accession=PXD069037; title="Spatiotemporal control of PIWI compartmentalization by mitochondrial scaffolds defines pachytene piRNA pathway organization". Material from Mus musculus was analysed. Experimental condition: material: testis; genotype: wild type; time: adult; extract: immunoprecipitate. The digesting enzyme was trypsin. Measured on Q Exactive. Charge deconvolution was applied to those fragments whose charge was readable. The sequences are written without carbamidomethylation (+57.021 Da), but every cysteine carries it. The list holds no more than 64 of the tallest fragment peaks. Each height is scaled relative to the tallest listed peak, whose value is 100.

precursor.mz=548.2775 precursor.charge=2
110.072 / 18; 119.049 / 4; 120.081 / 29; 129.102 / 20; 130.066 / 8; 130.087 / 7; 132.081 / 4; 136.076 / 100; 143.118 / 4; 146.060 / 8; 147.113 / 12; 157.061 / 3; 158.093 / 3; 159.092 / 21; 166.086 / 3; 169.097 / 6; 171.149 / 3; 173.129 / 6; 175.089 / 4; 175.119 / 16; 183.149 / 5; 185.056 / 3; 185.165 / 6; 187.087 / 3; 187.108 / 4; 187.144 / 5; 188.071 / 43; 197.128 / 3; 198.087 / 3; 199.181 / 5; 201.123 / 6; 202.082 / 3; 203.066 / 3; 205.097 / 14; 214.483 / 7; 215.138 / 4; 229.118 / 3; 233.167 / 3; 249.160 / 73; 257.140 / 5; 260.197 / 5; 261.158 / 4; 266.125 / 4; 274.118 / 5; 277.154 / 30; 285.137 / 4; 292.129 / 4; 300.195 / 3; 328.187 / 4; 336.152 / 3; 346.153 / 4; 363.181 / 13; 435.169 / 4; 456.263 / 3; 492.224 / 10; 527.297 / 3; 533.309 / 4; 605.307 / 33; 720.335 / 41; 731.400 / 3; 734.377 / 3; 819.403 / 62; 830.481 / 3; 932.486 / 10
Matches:
1. YLVDLEMGR	near certain, 99%
Calculated monoisotopic mass: 1094.5430 Da | Cleavages seen: 7 of 8 | Source protein: Cystatin-12 (Cst12, Q9DAN8) | Protein's organism: Mus musculus | Measured neutral mass: 1094.540 Da
Fragment ions:
Y immonium: 136.076
a2: 249.160
y7: 819.403
y6: 720.335
y5: 605.307
b2: 277.154
y1: 175.119
y3: 363.181
y8: 932.486
y4: 492.224
DL-CO internal: 201.123
LVD internal: 328.187
y3-NH3: 346.153
y1-NH3: 158.093
DL internal: 229.118